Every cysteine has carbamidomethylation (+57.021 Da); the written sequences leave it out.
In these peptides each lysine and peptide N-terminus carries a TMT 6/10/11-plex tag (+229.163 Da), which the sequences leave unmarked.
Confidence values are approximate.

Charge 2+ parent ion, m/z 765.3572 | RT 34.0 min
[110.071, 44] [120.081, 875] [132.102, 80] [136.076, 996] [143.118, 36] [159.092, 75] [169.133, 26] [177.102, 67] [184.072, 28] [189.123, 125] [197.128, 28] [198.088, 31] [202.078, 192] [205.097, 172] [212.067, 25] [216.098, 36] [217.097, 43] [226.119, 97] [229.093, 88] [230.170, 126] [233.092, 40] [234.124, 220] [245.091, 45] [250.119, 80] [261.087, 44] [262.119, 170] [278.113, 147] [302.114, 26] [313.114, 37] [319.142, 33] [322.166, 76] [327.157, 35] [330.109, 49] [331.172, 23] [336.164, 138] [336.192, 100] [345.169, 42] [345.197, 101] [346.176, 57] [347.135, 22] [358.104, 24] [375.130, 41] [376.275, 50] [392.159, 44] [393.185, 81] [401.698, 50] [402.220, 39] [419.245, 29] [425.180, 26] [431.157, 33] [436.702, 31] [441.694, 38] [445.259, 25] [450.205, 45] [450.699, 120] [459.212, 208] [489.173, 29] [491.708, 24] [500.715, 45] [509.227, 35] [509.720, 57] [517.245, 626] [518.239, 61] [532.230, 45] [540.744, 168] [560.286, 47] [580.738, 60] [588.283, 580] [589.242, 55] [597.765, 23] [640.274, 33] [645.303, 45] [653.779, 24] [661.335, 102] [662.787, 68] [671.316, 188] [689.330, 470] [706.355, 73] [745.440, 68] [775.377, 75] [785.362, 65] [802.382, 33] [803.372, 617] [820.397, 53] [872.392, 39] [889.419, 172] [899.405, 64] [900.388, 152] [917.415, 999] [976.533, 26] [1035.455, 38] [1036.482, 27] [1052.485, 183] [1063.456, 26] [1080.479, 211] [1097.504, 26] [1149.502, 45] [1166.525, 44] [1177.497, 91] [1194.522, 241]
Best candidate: DGDATNNYNFGL
Match confidence: 99%
Lower-ranked matches: none found
Error: +0.1 ppm
Share of listed intensity explained: 73%
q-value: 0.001
Neutral mass: 1528.700 Da
Order not shown by the fragments: none
Marked peaks:
ion	m/z
imm. F	120.081
y1	132.102
imm. Y	136.076
int FG-CO	177.102
y2	189.123
int TN-H2O	198.088
int FG	205.097
int TN	216.098
int NN	229.093
cleaved tag	230.170
int NF-CO	234.124
int NY-CO	250.119
int NF	262.119
int NY	278.113
int NFG	319.142
y3	336.192
b1	345.197
int NNY	392.159
b2	402.220
int YNF	425.180
b3	517.245
a4	560.286
b4	588.283
a5	661.335
b5-H2O	671.316
b5	689.330
a6	775.377
b6-H2O	785.362
b6	803.372
a7	889.419
b7-H2O	899.405
b7-NH3	900.388
b7	917.415
a8	1052.485
b8-NH3	1063.456
b8	1080.479
a9	1166.525
b9-NH3	1177.497
b9	1194.522

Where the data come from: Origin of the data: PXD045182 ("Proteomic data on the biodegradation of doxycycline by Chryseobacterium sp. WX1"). The sample analysed here came from Chryseobacterium sp. P567. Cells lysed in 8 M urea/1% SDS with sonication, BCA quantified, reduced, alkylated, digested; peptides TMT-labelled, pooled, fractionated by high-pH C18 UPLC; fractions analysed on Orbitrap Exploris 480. Experimental condition: strain: WX1; material: cells; time: 24 h; medium: doxycycline degradation medium. Digested with trypsin. Instrument: Orbitrap Exploris 480 (fragmentation by HCD).